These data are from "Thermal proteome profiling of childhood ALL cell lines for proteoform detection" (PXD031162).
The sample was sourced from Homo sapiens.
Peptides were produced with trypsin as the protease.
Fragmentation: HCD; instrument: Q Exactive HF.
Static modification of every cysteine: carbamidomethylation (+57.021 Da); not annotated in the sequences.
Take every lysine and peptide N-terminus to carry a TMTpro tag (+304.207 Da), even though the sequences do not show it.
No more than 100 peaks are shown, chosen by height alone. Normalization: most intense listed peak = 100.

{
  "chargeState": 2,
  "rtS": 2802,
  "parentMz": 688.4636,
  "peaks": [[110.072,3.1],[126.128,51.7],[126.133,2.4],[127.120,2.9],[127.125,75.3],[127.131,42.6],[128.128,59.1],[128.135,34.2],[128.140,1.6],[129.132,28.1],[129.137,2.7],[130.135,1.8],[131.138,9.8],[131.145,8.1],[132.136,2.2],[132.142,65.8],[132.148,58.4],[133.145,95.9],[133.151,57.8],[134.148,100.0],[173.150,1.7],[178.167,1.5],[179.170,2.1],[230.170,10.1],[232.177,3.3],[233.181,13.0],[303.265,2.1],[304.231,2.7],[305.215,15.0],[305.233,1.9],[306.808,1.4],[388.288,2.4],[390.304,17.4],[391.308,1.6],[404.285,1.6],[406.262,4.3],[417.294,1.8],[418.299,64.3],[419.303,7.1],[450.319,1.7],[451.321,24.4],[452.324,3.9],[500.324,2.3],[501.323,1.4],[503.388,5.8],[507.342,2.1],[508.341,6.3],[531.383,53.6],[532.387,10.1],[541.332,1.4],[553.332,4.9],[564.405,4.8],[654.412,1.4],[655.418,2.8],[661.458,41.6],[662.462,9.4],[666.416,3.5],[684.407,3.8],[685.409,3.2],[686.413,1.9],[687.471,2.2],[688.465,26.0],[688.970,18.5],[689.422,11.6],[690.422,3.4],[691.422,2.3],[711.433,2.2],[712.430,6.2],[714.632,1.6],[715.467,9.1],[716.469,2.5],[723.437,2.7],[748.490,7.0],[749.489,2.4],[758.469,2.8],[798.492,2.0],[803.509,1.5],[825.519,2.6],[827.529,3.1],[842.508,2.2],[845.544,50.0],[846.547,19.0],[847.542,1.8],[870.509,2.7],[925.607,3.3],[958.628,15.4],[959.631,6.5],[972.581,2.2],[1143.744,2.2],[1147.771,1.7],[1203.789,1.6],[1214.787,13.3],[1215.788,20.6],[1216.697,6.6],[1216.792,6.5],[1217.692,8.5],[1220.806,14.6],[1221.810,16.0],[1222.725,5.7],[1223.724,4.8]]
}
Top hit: LLPSPLK, very strong, 98%
Modifications: only the fixed ones
Formula: C53[13C]14H116N10[15N]4O15
Theoretical neutral mass: 1374.9096 Da
Matched intensity: 82%
Order not fixed by the main ion series: none
Interpreted peaks:
451.321,y1+
564.405,y2+
661.458,y3+
748.490,y4+
845.544,y5+
958.628,y6+
418.299,b1+
531.383,b2+
715.467,b4+
925.607,b6+
827.529,y5-H2O+
390.304,a1+
503.388,a2+
687.471,a4+
688.465,precursor++
305.215,intact tag
126.128,tag reporter
126.133,tag reporter
127.120,tag reporter
127.125,tag reporter
127.131,tag reporter
128.128,tag reporter
128.135,tag reporter
128.140,tag reporter
129.132,tag reporter
129.137,tag reporter
130.135,tag reporter
131.138,tag reporter
131.145,tag reporter
132.136,tag reporter
132.142,tag reporter
132.148,tag reporter
133.145,tag reporter
133.151,tag reporter
134.148,tag reporter
391.308,a1+ isotope
419.303,b1+ isotope
452.324,y1+ isotope
532.387,b2+ isotope
662.462,y3+ isotope
688.970,precursor++ isotope
716.469,b4+ isotope
749.489,y4+ isotope
846.547,y5+ isotope
959.631,y6+ isotope